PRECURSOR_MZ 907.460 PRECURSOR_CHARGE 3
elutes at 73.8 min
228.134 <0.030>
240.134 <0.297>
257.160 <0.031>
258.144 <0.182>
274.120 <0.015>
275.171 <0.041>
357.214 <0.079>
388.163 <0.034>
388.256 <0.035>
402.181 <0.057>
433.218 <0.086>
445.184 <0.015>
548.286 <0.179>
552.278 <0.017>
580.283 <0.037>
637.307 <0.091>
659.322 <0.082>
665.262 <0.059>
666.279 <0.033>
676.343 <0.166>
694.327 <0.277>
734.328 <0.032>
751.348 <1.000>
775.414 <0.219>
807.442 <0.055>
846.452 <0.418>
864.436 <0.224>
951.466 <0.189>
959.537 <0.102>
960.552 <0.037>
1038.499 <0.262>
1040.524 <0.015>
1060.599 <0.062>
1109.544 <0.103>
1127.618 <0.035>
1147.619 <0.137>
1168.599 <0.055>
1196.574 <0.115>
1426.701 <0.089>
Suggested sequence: GTVVLAEHTPYSGNFSTIAVQC(cam)LQK, probability 99%
Mods: carbamidomethylation on C22; Formula: C120H190N32O38S; Theoretical neutral mass: 2719.3640 Da; Backbone bonds with an ion: 13 of 24; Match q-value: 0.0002; Protein's organism: Arabidopsis thaliana; Neutral mass: 2719.358 Da
Annotation:
228.13: internal VQ
240.13: b3-H2O
257.16: y2-H2O
258.14: b3
275.17: y2
357.21: b4
388.16: internal VQC(cam)
388.26: y3
402.18: internal QC(cam)L
548.29: y4
659.32: y5-NH3
676.34: y5
775.41: y6
807.44: b8
846.45: y7
959.54: y8
1147.62: y10
1168.60: b11
1426.70: b14

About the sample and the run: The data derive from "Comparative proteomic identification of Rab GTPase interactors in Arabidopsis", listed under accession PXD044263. Species of origin: Arabidopsis thaliana. Sample details: strain: Col-0; material: roots; treatment: naphthyl acetic acid; dose: 5 µM; time: 3 days after treatment (17 days growth); medium: 0.3x Murashige and Skoog, 1% sucrose, liquid; extract: anti-GFP co-immunoprecipitation of crosslinked microsomes. Protease for the digest: trypsin. Instrument: Q Exactive.